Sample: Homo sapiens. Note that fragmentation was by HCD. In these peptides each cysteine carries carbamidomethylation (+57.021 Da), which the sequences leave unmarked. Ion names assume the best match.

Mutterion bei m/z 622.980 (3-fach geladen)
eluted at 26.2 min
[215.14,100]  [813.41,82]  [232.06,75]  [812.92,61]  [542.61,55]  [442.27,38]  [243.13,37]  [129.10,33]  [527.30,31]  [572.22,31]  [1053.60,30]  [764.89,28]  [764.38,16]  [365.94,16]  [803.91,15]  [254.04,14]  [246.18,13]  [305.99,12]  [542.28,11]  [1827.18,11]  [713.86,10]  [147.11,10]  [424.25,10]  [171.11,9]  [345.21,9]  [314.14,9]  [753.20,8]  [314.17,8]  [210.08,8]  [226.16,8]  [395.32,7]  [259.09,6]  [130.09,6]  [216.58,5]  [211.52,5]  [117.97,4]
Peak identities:
| m/z | ion |
|---|---|
| 147.11 | y1 +K |
| 345.21 | y3 +PT |
| 442.27 | y4 +P |
| 1053.60 | y9 |
| 527.30 | y9²⁺ |
| 713.86 | y12²⁺ +DEE |
| 764.38 | y13²⁺ +T |
| 812.92 | y14²⁺ +P |
| 542.28 | y14³⁺ |
| 243.13 | b2 +LE |
| 129.10 | y1-H2O |
| 130.09 | y1-NH3 |
| 424.25 | y4-H2O |
| 803.91 | y14-H2O²⁺ |
| 215.14 | a2 |
| 226.16 | internal PK |
| 259.09 | internal EE |
| 314.14 | internal PTD |
| 572.22 | internal PTDEE |
| 764.89 | y13²⁺ 13C |
| 813.41 | y14²⁺ 13C |
Top hit: LEPTDEEPKEEKPPTK 0.90
Modifications: none
Backbone bonds with an ion: 7 of 15
Protein: X antigen family member 2 (XAGE2, Q96GT9)
Order not fixed by the main ion series: L1-E2, D5-E7, P8-K12, P14-T15